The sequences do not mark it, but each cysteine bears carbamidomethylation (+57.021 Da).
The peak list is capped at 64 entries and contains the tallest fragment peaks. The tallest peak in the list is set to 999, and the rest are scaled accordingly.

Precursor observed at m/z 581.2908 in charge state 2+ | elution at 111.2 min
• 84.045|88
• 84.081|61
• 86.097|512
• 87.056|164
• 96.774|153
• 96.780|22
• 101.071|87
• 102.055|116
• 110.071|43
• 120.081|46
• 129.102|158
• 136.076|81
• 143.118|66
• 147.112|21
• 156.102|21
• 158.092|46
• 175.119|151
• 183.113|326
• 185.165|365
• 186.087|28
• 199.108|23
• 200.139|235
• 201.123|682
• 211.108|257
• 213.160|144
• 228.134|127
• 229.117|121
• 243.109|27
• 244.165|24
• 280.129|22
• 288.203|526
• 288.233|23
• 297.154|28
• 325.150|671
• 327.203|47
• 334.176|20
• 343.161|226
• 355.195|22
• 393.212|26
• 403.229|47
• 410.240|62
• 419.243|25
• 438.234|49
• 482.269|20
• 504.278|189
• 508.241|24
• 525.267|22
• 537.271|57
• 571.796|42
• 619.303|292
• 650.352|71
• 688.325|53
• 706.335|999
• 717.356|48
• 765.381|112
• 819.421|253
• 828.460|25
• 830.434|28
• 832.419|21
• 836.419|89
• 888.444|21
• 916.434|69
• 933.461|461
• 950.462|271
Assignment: EVNLSDTDLR (0.99)
Theoretical neutral mass: 1160.5673 Da
Precursor mass error: -0.2 ppm
Bond coverage: 8 of 9
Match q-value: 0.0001
Annotated peaks:
84.045 E-H2O immonium
86.097 L/I immonium
87.056 N immonium
102.055 a1
158.092 y1-NH3
175.119 y1
200.139 NL-CO internal
201.123 a2
211.108 b2-H2O
228.134 NL internal
229.117 b2
288.203 y2
325.150 b3-H2O
327.203 VNL internal
343.161 b3
403.229 y3
438.234 b4-H2O
504.278 y4
525.267 b5-H2O
619.303 y5
688.325 y6-H2O
706.335 y6
819.421 y7
916.434 y8-NH3
933.461 y8

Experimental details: Recorded for this sample: organism: Synechococcus; treatment: cyanophage infection. Protein digestion was performed with trypsin. Instrument and fragmentation method: Q Exactive, HCD.